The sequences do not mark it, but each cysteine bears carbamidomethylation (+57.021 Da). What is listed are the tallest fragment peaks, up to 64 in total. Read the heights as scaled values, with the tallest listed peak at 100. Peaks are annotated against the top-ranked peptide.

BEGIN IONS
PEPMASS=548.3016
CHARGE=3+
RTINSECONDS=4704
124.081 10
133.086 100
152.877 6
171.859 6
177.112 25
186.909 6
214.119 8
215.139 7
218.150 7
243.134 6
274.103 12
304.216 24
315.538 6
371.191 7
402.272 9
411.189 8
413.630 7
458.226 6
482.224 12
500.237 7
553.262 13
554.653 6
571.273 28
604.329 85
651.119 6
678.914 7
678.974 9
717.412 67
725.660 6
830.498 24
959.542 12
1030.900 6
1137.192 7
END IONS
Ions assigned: {"604.329": "y(6)", "717.412": "y(7)", "571.273": "b(6)", "830.498": "y(8)", "553.262": "b(6)-H2O", "959.542": "y(9)", "274.103": "SDA internal", "482.224": "b(5)-H2O", "402.272": "y(4)", "214.119": "AAA internal", "411.189": "b(4)-H2O", "218.150": "y(2)", "215.139": "IE-CO internal", "371.191": "DLAA internal", "500.237": "b(5)", "243.134": "IE internal"}
Possible identities: {"EDLAAAIEIISDALAK": 0.99}
Formula: C72H123N17O26; Precursor mass error: +0.3 ppm; Matched intensity: 56%; Bond coverage: 8 of 15; Source protein: N-acetylmuramic acid 6-phosphate etherase (murQ, P73585); Organism: Synechocystis sp.; Observed mass: 1641.883 Da; Residues whose order the peaks leave open: E1-A5, S11-D12, A13-L14, A15-K16

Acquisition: This sample is of Synechocystis sp. PCC 6803 substr. GT-I origin. Conditions of this sample: strain: PCC 6803 substrain GT-I; material: cells; medium: BG-11; setting: turbidostat photobioreactor, artificial day-night light regime, 7% CO2. Digestion of the proteins employed trypsin. Which instrument and fragmentation? Q Exactive HF and HCD.